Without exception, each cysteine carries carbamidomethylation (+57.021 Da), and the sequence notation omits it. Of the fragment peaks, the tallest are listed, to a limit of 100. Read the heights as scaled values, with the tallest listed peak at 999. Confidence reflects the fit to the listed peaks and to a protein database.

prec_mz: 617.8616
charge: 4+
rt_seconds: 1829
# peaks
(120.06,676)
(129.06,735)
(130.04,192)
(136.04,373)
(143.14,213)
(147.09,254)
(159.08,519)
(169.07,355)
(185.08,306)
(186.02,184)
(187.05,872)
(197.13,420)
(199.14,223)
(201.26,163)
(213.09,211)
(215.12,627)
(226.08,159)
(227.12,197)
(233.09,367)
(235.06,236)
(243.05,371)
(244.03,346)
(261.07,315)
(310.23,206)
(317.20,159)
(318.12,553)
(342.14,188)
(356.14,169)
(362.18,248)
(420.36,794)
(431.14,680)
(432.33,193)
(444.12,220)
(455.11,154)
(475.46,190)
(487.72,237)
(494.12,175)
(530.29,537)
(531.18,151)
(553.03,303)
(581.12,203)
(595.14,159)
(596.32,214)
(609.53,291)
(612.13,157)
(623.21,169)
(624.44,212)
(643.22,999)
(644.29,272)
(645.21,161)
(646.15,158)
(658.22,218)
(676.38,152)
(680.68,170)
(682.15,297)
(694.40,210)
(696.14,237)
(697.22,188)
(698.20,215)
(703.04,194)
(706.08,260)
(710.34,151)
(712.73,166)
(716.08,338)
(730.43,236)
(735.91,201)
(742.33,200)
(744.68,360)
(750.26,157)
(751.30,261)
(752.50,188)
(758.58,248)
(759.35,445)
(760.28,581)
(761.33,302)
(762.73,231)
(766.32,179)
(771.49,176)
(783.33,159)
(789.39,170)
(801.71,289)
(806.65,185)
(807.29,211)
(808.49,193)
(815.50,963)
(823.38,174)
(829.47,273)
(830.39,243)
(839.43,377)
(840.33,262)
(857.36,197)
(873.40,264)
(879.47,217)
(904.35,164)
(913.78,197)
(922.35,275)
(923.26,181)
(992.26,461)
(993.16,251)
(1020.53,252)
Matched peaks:
y1-H2O	129.06
y1	147.09
y2-H2O	243.05
y2	261.07
y3	318.12
y8^2	420.36
y4	431.14
y4 13C	432.33
b4	494.12
y5	530.29
y5 13C	531.18
b5	581.12
y6	643.22
y6 13C	644.29
y14^2	710.34
b13^2	730.43
y7	742.33
b14^2	759.35
b7-H2O	789.39
b7	807.29
b15^2	815.50
y8	839.43
y8 13C	840.33
b8-H2O or b17-H2O^2	904.35
b8	922.35
b8 13C	923.26
Possible sequences: {"NELHSLLDKPQLAGIPVLVLGNK": "99%"}
Modified residues: none | Calculated mass: 2467.4162 Da | Mass error: +0.4 ppm | Intensity explained: 34% | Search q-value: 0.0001 | Source protein: ADP-ribosylation factor-like protein 8 (Arl8, Q9VHV5) | Neutral mass: 2467.417 Da | Stretches of unproven order: N1-H4, P10-A13

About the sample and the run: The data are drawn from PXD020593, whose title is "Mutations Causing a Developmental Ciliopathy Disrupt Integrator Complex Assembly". The study covers Drosophila melanogaster and Homo sapiens. Sample details: strain: S2. Enzyme: trypsin. Tandem mass spectra were obtained on Orbitrap Fusion. Fragment masses are of low resolution, good to about 0.5 m/z.